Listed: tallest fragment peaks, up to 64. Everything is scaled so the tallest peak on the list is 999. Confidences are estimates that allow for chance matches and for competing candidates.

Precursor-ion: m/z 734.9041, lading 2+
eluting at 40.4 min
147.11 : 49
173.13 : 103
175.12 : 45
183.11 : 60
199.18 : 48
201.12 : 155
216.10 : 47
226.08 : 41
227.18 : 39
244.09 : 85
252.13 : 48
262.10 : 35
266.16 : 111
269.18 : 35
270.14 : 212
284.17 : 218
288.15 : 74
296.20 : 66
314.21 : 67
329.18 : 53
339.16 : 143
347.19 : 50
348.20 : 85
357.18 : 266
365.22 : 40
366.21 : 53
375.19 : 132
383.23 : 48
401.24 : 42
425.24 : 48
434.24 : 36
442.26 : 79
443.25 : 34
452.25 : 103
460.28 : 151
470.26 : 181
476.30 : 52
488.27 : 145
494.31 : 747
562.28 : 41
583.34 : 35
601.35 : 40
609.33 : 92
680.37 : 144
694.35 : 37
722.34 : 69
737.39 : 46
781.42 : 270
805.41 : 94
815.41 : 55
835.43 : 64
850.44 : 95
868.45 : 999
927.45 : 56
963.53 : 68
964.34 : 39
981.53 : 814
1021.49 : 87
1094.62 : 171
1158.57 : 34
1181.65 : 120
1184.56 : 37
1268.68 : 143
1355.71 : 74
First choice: LSSSLLSTADPLHK (very strong)
Elemental formula: C64H109N17O22 | Theoretical neutral mass: 1467.7933 Da | Error: +0.2 ppm | Bonds covered: 12 of 13 | Measured neutral mass: 1467.794 Da
Peaks accounted for:
147.11: y1
284.17: y2
494.31: y4
609.33: y5
680.37: y6
781.42: y7
868.45: y8
981.53: y9
1094.62: y10
1181.65: y11
1268.68: y12
1355.71: y13
201.12: b2
288.15: b3
375.19: b4
488.27: b5
601.35: b6
266.16: y2-18
476.30: y4-18
850.44: y8-18
963.53: y9-18
183.11: b2-18
270.14: b3-18
357.18: b4-18
470.26: b5-18
583.34: b6-18
173.13: a2
347.19: a4
460.28: a5
199.18: internal-LL-28
227.18: internal-LL
244.09: internal-SSS-18
262.10: internal-SSS
296.20: internal-SLL-18
314.21: internal-SLL
348.20: internal-PLH
401.24: internal-SSLL

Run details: Organism: Arabidopsis thaliana. Proteolysis was carried out with trypsin.